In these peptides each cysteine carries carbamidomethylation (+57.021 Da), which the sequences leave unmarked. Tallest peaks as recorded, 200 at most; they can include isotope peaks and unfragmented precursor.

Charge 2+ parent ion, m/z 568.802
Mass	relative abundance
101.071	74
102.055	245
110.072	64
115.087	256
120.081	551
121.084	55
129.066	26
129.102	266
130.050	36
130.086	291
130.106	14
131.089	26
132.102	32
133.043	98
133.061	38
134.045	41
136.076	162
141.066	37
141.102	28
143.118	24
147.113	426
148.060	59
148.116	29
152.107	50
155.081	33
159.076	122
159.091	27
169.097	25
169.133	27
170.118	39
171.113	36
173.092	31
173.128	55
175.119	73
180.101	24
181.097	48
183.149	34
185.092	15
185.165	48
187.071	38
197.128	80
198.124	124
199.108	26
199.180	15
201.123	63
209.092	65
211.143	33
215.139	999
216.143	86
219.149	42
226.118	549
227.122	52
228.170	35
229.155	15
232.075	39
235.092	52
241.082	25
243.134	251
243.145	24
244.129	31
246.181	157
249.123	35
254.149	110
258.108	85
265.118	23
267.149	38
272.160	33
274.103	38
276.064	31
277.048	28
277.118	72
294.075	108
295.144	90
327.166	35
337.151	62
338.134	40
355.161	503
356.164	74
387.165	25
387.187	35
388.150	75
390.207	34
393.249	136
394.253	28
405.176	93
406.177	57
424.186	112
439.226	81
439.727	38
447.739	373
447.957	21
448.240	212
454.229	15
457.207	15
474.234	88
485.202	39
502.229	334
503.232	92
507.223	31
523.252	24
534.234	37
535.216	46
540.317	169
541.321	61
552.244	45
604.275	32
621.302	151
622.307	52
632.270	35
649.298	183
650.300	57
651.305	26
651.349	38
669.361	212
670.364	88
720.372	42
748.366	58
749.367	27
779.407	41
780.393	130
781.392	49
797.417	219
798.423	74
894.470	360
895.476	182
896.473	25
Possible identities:
- LEPQEFFVK | 0.99
Chemical formula: C55H81N11O15 | Matched intensity: 73% | Backbone bonds with an ion: 7 of 8 | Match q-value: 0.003 | Protein match: Photosystem II extrinsic protein O (psbO, P11472) | Residues the ladder does not order: L1-E2
Fragment matches: Q immonium (101.071) | E immonium (102.055) | F immonium (120.081) | F immonium M+1 (121.084) | y1-H2O (129.102) | y1-NH3 (130.086) | y1-H2O M+1 (130.106) | y1-NH3 M+1 (131.089) | y1 (147.113) | y1 M+1 (148.116) | int(PQ-CO) (198.124) | a2 (215.139) | a2 M+1 (216.143) | int(PQ) (226.118) | int(PQ) M+1 (227.122) | y2-H2O (228.170) | y2-NH3 (229.155) | b2 (243.134) | y2 (246.181) | int(EF-CO) (249.123) | int(QE) (258.108) | int(FF-CO) (267.149) | int(EF) (277.118) | int(FF) (295.144) | int(EPQ-H2O) (337.151) | int(EPQ) (355.161) | int(EPQ) M+1 (356.164) | int(QEF-H2O) (387.165) | y6-H2O^2 (390.207) | y3 (393.249) | y3 M+1 (394.253) | int(QEF) (405.176) | int(EFF-H2O) (406.177) | int(EFF) (424.186) | y7-NH3^2 (439.226) | y7-NH3^2 M+1 (439.727) | y7^2 (447.739) | y7^2 M+1 (448.240) | int(PQEF) (502.229) | int(PQEF) M+1 (503.232) | int(EFFV) (523.252) | y4 (540.317) | y4 M+1 (541.321) | int(QEFF) (552.244) | int(PQEFF) (649.298) | int(PQEFF) M+1 (650.300) | int(PQEFF) M+2 (651.305) | y5-H2O (651.349) | y5 (669.361) | y5 M+1 (670.364) | int(PQEFFV) (748.366) | int(PQEFFV) M+1 (749.367) | y6-H2O (779.407) | y6-NH3 (780.393) | y6-NH3 M+1 (781.392) | y6 (797.417) | y6 M+1 (798.423) | y7 (894.470) | y7 M+1 (895.476) | y7 M+2 (896.473)

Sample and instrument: Species of origin: Synechococcus elongatus PCC 7942 = FACHB-805. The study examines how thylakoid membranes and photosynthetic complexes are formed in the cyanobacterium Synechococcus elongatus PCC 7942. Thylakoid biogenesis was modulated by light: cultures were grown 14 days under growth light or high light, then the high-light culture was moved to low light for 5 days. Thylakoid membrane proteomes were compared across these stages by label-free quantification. Isolated thylakoid membranes digested in-solution with trypsin (Rapigest, ammonium bicarbonate), C18 StageTip desalting; nanoLC-MS/MS on a Q Exactive in data-dependent top-10 mode; label-free quantification in Progenesis QI. Recorded for this sample: strain: PCC 7942; material: isolated thylakoid membranes; genotype: wild type; medium: BG11; treatment: growth light (40 µmol photons m-2 s-1); time: 14 days. The proteins underwent trypsin digestion. Measured on Q Exactive.